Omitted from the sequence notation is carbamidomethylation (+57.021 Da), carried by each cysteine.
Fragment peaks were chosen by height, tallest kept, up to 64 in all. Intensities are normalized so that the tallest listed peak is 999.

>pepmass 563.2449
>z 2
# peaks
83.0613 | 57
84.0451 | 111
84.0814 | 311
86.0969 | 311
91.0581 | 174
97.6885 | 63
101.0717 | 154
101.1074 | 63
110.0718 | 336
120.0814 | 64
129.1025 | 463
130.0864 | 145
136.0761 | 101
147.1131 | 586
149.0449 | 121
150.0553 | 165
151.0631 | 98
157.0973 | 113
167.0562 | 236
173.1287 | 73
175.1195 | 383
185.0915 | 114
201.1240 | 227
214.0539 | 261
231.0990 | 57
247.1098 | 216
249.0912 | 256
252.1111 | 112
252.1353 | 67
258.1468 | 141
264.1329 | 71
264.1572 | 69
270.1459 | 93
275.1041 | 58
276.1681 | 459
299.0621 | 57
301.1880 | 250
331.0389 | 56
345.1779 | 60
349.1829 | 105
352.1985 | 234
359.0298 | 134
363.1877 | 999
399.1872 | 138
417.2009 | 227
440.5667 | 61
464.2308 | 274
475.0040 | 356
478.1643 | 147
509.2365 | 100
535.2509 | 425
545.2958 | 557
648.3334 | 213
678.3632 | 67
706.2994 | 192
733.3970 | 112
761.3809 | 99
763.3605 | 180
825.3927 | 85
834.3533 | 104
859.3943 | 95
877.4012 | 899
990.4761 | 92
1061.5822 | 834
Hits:
1. TM[+15.9949]NDIADSSR: secure, 99%
Modifications: oxidation on M2
Chemical formula: C42H72N14O20S
Theoretical neutral mass: 1124.4768 Da
Precursor mass error: -1.4 ppm
Intensity explained: 23%
Protein's organism: Enterobacter cloacae
Residues the ladder does not order: T1-M2, A6-D7
Assignments:
| m/z | ion |
|---|---|
| 86.0969 | immonium L/I |
| 175.1195 | y1 |
| 185.0915 | b2-CH4SO |
| 249.0912 | b2 |
| 349.1829 | y3 |
| 478.1643 | b4 |
| 535.2509 | y5 |
| 648.3334 | y6 |
| 763.3605 | y7 |
| 859.3943 | y8-H2O |
| 877.4012 | y8 |

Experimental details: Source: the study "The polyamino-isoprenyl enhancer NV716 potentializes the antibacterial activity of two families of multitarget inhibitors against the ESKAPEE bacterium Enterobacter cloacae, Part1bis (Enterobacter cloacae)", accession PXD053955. organism=Enterobacter cloacae. Sample conditions: strain: ATCC 23355; material: cell lysate; extract: streptavidin enrichment of click-labelled proteins. Peptides were generated by digestion with trypsin. Acquisition instrument: Q Exactive Plus. Fragment m/z values are singly charged equivalents where a charge could be assigned, and as recorded otherwise.